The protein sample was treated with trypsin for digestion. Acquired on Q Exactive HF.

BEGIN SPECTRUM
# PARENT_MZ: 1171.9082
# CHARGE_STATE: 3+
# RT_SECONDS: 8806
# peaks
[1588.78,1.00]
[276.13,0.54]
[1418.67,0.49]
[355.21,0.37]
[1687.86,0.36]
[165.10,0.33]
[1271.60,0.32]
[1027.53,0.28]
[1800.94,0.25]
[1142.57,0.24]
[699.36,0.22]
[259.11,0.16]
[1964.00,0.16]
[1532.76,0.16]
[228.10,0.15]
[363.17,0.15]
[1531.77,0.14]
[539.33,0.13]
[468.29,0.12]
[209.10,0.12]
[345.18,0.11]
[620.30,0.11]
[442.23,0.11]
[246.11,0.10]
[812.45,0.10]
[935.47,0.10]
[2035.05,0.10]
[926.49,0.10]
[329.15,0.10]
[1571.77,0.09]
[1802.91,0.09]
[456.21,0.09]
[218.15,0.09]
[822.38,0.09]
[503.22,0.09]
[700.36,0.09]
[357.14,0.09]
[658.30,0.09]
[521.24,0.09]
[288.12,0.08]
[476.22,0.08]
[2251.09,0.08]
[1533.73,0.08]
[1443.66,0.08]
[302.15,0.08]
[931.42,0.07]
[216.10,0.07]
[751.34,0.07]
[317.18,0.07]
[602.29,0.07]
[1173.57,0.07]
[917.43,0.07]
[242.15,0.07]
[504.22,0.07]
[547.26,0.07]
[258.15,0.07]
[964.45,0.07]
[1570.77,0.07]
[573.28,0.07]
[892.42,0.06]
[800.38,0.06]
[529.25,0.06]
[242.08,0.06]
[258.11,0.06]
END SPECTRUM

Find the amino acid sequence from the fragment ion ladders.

The uncharged mass of the precursor at m/z 1171.9082 (3+) is 3512.703 Da.

From the C-terminus, the y series, with water plus one proton (19.018) as its origin:
y2 218.15: +199.13 = a gap that could be A + K
y3 355.21: +137.06 = H
y4 468.29: +113.08 = L/I
y5 539.33: +71.04 = A
y6 699.36: +160.03 = C(+57.02)
y7 812.45: +113.09 = L/I
y8 926.49: +114.04 = N
y9 1027.53: +101.04 = T
y10 1142.57: +115.04 = D
y11 1271.60: +129.03 = E
y12 1418.67: +147.07 = F
y13 1531.77: +113.10 = L/I
y14 1588.78: +57.01 = G
y15 1687.86: +99.08 = V
y16 1800.94: +113.08 = L/I
y17 1964.00: +163.06 = Y
y18 2035.05: +71.05 = A
The last y ion falls 1478.66 short of MH+, which corresponds to a gap of unknown composition

Reading the b ions from the N-terminus, with a proton (1.007) as the start:
b2 276.13: +275.12 = a gap that could be F + Q, or K + M(+15.99)
b3 363.17: +87.04 = S
b5 521.24: +158.07 = a gap that could be A + S, or G + T
b6 620.30: +99.06 = V
b7 751.34: +131.04 = M
b8 822.38: +71.04 = A
b9 935.47: +113.09 = L/I

From b 935.47, y 2035.05 and the neutral mass: 544.20 = a gap of unknown composition

The steps fix [gap 275.12]S[gap 158.07]VMAL[gap 544.20]AYLVGLFEDTNLC[+57.0215]ALH[gap 199.13], where a mass stands for residues that they leave open. Mass does not tell L from I, so L stands for either.

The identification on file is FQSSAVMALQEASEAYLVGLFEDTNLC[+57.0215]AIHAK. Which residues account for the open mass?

FQ weighs 275.127, for the gap of 275.12.
SA weighs 158.069, for the gap of 158.07.
QEASE weighs 544.213, for the gap of 544.20.
AK weighs 199.132, for the gap of 199.13.
Total: 3512.696 Da calculated, 3512.703 Da from the precursor.

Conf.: confident, 99%
Labelled peaks: 218.15 y2, 355.21 y3, 468.29 y4, 539.33 y5, 699.36 y6, 812.45 y7, 926.49 y8, 1027.53 y9, 1142.57 y10, 1271.60 y11, 1418.67 y12, 1531.77 y13, 1588.78 y14, 1687.86 y15, 1800.94 y16, 1964.00 y17, 2035.05 y18, 2251.09 y20, 1532.76 y28 2+, 276.13 b2, 363.17 b3, 521.24 b5, 620.30 b6, 751.34 b7, 822.38 b8, 935.47 b9, 1570.77 y14-H2O, 1571.77 y14-NH3, 259.11 b2-NH3, 503.22 b5-H2O, 504.22 b5-NH3, 602.29 b6-H2O, 209.10 internal HA, 216.10 internal QS, 228.10 internal SSA-H2O, 242.15 internal LQ, 246.11 internal SSA, 258.11 internal QE, 258.15 internal SAV, 288.12 internal EAS, 302.15 internal AVM, 329.15 internal QEA, 442.23 internal ALQE